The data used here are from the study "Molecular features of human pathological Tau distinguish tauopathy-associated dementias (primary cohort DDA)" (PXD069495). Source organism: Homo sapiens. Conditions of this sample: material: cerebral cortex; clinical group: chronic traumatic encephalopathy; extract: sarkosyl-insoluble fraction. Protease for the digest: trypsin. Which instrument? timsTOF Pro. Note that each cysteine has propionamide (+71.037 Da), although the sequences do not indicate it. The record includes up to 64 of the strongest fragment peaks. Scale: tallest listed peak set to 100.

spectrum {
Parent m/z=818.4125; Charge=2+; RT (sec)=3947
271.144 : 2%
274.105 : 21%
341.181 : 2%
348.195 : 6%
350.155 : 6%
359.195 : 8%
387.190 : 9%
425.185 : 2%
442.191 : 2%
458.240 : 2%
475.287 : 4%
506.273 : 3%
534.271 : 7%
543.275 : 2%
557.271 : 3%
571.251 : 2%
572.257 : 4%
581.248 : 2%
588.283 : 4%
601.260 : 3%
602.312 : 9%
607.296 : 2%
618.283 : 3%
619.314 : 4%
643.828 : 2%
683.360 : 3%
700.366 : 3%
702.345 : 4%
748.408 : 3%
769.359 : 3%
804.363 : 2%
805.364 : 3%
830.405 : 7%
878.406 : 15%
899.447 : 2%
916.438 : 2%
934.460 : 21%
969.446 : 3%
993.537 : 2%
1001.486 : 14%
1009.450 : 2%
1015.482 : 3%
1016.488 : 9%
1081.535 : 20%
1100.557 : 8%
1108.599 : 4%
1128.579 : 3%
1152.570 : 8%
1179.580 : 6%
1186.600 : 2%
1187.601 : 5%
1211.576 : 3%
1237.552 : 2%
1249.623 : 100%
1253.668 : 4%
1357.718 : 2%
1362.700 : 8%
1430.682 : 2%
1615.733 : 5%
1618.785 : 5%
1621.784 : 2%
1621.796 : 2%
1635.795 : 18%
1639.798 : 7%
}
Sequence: TGDLPAFGECVGIASK
Probability: 0.90
Lower-ranked matches: none close
Formula: C71H114N18O24S
Precursor error: +8.0 ppm
Explained intensity: 52%
Cleavages seen: 7 of 15
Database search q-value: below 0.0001
From protein: Talin-2 (TLN2, Q9Y4G6)
Location: 1418-1433
Taxon: Homo sapiens
Precursor neutral mass: 1634.810 Da
Fragment matches: 475.287 y5+; 748.408 y7+; 934.460 y9+; 1081.535 y10+; 1152.570 y11+; 1249.623 y12+; 1362.700 y13+; 274.105 b3+; 387.190 b4+; 702.345 b7+; 916.438 y9-H2O+; 359.195 a4+; 1635.795 prec+